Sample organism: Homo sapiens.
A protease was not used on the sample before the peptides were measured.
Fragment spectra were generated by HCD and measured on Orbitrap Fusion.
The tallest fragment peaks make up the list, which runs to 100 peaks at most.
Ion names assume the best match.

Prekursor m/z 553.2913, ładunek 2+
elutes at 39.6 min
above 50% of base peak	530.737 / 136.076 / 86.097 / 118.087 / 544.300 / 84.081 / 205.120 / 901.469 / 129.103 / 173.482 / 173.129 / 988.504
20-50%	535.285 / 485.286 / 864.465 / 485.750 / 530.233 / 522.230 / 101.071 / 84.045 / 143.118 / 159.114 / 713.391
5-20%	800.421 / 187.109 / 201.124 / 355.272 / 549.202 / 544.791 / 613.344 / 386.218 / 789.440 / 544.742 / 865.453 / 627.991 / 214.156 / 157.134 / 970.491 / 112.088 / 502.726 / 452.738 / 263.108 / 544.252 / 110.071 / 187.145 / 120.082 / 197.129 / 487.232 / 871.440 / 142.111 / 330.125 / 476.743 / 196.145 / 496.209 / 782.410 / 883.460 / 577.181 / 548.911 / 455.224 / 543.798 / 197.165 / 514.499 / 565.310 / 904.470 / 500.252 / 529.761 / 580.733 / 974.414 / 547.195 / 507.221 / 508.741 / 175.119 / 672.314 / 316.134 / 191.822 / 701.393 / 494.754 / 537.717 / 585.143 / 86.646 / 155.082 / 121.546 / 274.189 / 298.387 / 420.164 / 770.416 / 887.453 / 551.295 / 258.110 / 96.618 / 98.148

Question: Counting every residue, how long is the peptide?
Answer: It contains 10 residues.

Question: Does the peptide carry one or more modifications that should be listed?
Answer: None.

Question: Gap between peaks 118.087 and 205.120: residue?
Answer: Difference 87.033, in line with serine (S) (residue mass 87.032).

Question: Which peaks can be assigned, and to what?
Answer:
- 118.087: y1 +V
- 205.120: y2 +S
- 355.272: b3 +KLI
- 713.391: b6 +NED
- 800.421: b7 +S
- 901.469: b8 +T
- 988.504: b9 +S
- 494.754: b9^2
- 187.109: y2-H2O
- 782.410: b7-H2O
- 883.460: b8-H2O
- 970.491: b9-H2O
- 485.750: b9-H2O^2
- 84.045: E-H2O immonium
- 84.081: K-NH3 immonium
- 86.097: L/I immonium

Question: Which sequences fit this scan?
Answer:
  KLINEDSTSV (confident)